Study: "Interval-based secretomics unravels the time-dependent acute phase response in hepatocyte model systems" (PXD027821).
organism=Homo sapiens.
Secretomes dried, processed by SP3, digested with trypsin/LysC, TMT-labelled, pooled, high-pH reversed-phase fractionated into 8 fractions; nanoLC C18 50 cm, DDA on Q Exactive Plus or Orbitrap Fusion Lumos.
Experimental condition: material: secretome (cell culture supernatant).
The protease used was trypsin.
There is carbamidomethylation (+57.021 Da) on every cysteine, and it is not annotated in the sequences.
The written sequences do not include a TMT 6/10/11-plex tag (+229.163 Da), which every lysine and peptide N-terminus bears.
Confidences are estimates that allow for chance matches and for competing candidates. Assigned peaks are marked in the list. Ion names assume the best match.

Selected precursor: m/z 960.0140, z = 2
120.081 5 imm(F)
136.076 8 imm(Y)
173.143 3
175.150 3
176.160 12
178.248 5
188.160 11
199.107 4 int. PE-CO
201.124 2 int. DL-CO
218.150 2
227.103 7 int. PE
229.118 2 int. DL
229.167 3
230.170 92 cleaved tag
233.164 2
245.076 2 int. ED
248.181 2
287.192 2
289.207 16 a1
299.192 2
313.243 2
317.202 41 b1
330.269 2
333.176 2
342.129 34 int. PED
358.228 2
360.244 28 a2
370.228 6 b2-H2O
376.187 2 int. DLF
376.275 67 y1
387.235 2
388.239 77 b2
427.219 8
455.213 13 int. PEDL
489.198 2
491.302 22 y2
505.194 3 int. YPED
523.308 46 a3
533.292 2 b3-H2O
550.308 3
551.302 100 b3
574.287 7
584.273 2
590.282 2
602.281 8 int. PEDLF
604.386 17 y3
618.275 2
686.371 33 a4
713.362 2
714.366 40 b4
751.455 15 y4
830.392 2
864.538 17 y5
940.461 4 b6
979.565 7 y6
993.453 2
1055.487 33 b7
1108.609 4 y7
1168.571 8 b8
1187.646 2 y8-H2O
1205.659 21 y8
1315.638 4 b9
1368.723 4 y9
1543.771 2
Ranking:
1. SAYYPEDLFIDK, 0.99
PTMs: only the fixed ones
Formula: C85[13C]8H137N15[15N]2O26
Calculated monoisotopic mass: 1918.0130 Da
Precursor mass error: +0.2 ppm
Protein: Glypican-3 (GPC3, P51654)
Residues: 359-370
Observed mass: 1918.013 Da
Order not fixed by the main ion series: none